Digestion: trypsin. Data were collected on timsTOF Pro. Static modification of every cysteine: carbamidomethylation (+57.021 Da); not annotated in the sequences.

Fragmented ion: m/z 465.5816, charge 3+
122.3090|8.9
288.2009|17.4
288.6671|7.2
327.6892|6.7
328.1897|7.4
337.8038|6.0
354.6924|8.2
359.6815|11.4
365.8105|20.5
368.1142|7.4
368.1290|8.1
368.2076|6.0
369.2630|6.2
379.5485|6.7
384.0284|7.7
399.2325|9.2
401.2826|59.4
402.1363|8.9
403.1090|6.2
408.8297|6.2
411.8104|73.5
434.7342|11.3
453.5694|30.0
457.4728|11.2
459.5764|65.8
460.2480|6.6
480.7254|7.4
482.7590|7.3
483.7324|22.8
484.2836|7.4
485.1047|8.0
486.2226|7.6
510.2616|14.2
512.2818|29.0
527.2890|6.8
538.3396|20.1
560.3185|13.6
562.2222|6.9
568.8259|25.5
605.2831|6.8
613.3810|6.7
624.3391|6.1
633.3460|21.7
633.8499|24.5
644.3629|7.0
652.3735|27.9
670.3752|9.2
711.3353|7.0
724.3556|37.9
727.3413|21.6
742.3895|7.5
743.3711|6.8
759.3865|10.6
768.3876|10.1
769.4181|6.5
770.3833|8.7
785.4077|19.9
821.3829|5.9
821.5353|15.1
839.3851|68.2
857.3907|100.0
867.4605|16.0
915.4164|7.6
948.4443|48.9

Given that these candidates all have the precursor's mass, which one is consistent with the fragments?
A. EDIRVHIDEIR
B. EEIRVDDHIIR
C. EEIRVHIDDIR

EEIRVDDHIIR, option B. Totals of matched b and y ions: 2 for A, 9 for B and 6 for C.

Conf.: 99%
What each peak is: 288.20 is y2+ | 368.11 is int(DDH) | 399.23 is int(EIR) | 401.28 is y3+ | 459.58 is parent-H2O+++ | 484.28 is int(IRVD) | 486.22 is int(RVDD) | 510.26 is b4-H2O+ | 512.28 is y8++ | 538.34 is y4+ | 560.32 is y9-NH3++ | 568.83 is y9++ | 624.34 is y10-H2O++ | 633.35 is y10++ | 633.85 is y10++ 13C | 724.36 is b6-H2O+ | 768.39 is y6+ | 839.39 is b7-H2O+ | 857.39 is b7+ | 867.46 is y7+